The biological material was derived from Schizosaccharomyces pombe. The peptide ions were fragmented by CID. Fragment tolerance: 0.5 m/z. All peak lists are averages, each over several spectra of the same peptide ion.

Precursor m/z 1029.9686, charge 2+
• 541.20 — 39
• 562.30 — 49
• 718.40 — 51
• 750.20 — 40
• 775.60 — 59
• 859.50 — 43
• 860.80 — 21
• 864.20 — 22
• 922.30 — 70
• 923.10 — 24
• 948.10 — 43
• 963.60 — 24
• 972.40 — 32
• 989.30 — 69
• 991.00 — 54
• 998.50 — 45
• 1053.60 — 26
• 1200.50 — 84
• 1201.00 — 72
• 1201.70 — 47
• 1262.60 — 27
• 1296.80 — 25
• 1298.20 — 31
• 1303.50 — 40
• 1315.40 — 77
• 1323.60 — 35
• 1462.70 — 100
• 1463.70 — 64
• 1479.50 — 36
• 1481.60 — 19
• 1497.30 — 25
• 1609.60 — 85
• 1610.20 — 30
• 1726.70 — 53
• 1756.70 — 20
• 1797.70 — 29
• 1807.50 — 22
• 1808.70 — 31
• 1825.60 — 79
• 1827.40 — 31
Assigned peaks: 562.30 y_6; 718.40 y_8 +GV; 775.60 y_9 +G; 922.30 y_10 +M[Oxidation]; 1053.60 y_11 +M; 1200.50 y_12 +F; 1315.40 y_13 +D; 1462.70 y_14 +F; 1609.60 y_15 +F; 1756.70 y_16 +F; 859.50 b_7; 1497.30 b_13; 1726.70 b_16 +SAA; 1825.60 b_17 +V; 989.30 b_8-NH3; 1479.50 b_13-H2O; 1797.70 a_17; 1463.70 y_14 isotope
Proposed peptide: NSTFFFDFMM[Oxidation]GGVSAAVSK, good, 90%; or NSTFFFDFM[Oxidation]MGGVSAAVSK, speculative, 5%
The site of the modification is ambiguous.
Theoretical neutral mass: 2057.9227 Da
Share of listed intensity explained: 57%
Species: Schizosaccharomyces pombe
Residues the ladder does not order: N1-T3, G12-V13, S14-A16, S18-K19